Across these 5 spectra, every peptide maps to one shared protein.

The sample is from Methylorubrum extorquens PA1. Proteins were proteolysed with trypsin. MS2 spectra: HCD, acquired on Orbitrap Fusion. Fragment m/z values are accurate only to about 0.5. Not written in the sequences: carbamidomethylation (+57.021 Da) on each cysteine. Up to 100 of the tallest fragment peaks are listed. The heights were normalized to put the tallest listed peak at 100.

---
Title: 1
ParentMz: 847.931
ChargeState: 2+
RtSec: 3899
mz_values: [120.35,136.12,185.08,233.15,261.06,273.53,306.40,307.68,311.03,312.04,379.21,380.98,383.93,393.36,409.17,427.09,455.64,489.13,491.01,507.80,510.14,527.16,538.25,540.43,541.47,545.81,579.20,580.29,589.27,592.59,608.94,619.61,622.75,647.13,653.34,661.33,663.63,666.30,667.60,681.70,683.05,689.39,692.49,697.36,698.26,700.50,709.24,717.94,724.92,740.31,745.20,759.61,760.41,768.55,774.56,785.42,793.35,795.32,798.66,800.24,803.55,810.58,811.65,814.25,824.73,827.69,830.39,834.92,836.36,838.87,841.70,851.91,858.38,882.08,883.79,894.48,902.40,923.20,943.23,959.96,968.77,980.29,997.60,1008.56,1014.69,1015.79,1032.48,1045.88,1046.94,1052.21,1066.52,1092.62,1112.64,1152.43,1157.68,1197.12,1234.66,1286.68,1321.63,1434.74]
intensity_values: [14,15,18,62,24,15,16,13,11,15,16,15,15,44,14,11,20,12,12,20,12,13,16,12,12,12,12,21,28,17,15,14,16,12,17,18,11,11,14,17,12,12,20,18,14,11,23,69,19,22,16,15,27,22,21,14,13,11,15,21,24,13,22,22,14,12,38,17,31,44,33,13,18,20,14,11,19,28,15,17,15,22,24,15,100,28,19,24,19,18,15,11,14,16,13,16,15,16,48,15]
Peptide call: FILSGYPHLEEAYR
Conf.: almost certain, 99%
Fragment ions: immonium Y 136.12, a2 233.15, b2 261.06, y3 409.17, y8++ 507.80, y4 538.25, a6 653.34, y11++ 661.33, y12++ 717.94, b7-H2O 760.41, y13++ 774.56, p-H2O++ 838.87, y8 1014.69, y8 M+1 1015.79, b10 1157.68, y10 1234.66, b11 1286.68, y11 1321.63, y12 1434.74

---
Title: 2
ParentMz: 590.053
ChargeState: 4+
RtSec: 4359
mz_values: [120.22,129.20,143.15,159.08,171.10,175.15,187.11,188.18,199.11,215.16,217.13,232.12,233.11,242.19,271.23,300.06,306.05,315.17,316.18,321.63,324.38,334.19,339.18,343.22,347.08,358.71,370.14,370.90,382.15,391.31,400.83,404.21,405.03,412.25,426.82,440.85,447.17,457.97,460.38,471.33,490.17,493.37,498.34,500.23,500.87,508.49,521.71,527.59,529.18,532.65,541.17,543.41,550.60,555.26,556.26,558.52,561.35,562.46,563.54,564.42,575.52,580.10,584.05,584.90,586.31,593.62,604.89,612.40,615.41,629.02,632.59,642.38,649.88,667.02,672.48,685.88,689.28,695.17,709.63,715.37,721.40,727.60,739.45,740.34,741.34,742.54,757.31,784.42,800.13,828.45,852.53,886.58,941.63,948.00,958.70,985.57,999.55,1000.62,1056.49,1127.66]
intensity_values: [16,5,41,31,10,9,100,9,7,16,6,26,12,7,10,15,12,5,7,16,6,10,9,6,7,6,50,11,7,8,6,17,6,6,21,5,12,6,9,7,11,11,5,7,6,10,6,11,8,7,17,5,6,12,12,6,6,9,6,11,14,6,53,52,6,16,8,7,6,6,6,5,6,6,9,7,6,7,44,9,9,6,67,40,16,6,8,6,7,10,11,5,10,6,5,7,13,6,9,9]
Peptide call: TIQTDGKTDVLWFLPTHGDGR
Conf.: almost certain, 99%
Fragment ions: immonium F 120.22, immonium W 159.08, y1 175.15, a2 187.11, b2 215.16, y2 232.12, a3 315.17, y6++ 321.63, b3 343.22, y7++ 370.14, y4 404.21, y4 M+1 405.03, y8++ 426.82, y9++ 500.23, y10++ 593.62, y6 642.38, y11++ 649.88, y18+++ 672.48, b19+++ 709.63, y19+++ 715.37, y7-H2O 721.40, y7 739.45, y7 M+1 740.34, y13++ 757.31, b8-NH3 828.45, y8 852.53, y9 999.55, y9 M+1 1000.62

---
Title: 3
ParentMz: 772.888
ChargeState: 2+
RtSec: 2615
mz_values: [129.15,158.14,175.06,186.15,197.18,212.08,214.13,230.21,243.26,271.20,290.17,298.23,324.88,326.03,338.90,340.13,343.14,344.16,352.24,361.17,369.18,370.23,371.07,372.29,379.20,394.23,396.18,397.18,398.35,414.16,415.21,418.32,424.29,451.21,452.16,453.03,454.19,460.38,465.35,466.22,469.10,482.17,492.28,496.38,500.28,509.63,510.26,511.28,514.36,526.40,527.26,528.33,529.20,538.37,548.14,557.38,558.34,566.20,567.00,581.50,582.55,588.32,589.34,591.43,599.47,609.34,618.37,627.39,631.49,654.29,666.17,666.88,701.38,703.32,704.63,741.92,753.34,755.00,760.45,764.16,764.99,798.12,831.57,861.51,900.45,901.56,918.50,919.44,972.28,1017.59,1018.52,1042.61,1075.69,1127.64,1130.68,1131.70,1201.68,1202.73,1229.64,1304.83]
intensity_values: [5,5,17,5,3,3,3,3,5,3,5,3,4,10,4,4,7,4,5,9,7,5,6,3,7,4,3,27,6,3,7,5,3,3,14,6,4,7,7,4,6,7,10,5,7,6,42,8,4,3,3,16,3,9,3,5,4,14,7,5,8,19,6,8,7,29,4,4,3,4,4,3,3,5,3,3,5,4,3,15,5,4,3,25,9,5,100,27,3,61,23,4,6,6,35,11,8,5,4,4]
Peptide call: GGAGTALVGSADQVADR
Conf.: almost certain, 99%
Fragment ions: y1 175.06, b3 186.15, b4 243.26, y2 290.17, y3 361.17, b6-H2O 397.18, b6-H2O M+1 398.35, b6 415.21, y4 460.38, b7-H2O 510.26, b7-H2O M+1 511.28, b7 528.33, b7 M+1 529.20, y11++ 566.20, y5 588.32, y5 M+1 589.34, b8-H2O 609.34, b8 627.39, y6 703.32, p-H2O++ 764.16, y8 861.51, y9-H2O 900.45, y9-H2O M+1 901.56, y9 918.50, y9 M+1 919.44, y10 1017.59, y10 M+1 1018.52, y11 1130.68, y11 M+1 1131.70, y12 1201.68, y12 M+1 1202.73

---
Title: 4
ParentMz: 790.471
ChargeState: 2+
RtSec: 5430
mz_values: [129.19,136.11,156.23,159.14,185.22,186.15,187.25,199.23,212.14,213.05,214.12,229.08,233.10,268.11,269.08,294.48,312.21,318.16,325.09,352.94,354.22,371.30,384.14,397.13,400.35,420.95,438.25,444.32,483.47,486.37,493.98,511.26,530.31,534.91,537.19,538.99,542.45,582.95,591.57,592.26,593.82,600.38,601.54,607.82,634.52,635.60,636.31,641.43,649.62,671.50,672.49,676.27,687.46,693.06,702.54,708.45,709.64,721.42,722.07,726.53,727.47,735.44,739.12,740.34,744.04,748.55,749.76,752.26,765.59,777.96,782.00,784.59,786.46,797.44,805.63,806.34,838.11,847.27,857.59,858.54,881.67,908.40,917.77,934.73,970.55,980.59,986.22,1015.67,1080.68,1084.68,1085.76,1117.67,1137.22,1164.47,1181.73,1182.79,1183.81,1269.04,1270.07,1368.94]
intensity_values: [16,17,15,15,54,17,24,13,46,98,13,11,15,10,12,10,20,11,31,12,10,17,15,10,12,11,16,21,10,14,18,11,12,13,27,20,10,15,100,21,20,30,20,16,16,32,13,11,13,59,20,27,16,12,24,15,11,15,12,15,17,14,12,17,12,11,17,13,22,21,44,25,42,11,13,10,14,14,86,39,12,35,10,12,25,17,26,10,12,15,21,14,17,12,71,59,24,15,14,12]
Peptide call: LVVSPNLWAGVGLVR
Conf.: almost certain, 99%
Fragment ions: immonium W 159.14, a2 185.22, b2 213.05, b3 312.21, a4 371.30, y4 444.32, y11++ 591.57, b6-H2O 592.26, y6 600.38, y7 671.50, y7 M+1 672.49, y8 857.59, y8 M+1 858.54, y9 970.55, b9 980.59, y10 1084.68, y11 1181.73, y11 M+1 1182.79

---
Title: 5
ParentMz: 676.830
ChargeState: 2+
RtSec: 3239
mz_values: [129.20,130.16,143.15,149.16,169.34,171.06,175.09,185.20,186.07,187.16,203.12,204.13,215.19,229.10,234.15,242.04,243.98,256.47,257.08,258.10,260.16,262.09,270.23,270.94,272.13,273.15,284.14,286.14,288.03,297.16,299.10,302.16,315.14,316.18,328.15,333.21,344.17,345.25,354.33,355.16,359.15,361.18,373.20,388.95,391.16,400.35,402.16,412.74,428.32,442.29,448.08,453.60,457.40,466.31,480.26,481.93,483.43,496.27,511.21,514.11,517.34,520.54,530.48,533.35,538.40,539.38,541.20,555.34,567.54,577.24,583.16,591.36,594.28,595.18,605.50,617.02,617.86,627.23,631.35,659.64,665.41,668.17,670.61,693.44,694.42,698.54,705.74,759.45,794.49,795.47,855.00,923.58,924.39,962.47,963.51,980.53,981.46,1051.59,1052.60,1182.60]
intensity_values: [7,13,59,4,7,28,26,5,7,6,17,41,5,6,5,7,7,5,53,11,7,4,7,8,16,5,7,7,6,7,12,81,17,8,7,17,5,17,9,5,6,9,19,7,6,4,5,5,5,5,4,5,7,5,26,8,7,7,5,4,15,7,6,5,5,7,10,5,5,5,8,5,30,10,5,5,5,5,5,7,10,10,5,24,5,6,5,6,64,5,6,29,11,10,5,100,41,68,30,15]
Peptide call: GLMAGETVNFEGK
Conf.: almost certain, 99%
Fragment ions: y1-H2O 129.20, y1-NH3 130.16, a2 143.15, b2 171.06, y2 204.13, b3-H2O 284.14, b3 302.16, y3-H2O 315.14, y3 333.21, a4 345.25, b4 373.20, a5 402.16, y4 480.26, y10-H2O++ 517.34, b6-H2O 541.20, y5-NH3 577.24, y5 594.28, y5 M+1 595.18, p-H2O++ 668.17, y6 693.44, y6 M+1 694.42, b8 759.45, y7 794.49, y7 M+1 795.47, y8 923.58, y8 M+1 924.39, y9-H2O 962.47, y9 980.53, y9 M+1 981.46, y10 1051.59, y10 M+1 1052.60, y11 1182.60

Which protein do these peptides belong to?
Alkanesulfonate monooxygenase (ssuD, B7KX11).

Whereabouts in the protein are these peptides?
TIQTDGKTDVLWFLPTHGDGR (2-22), GLMAGETVNFEGK (147-159), LVVSPNLWAGVGLVR (290-304), GGAGTALVGSADQVADR (305-321), FILSGYPHLEEAYR (333-346).

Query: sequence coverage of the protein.
80 of 391 residues covered (20%).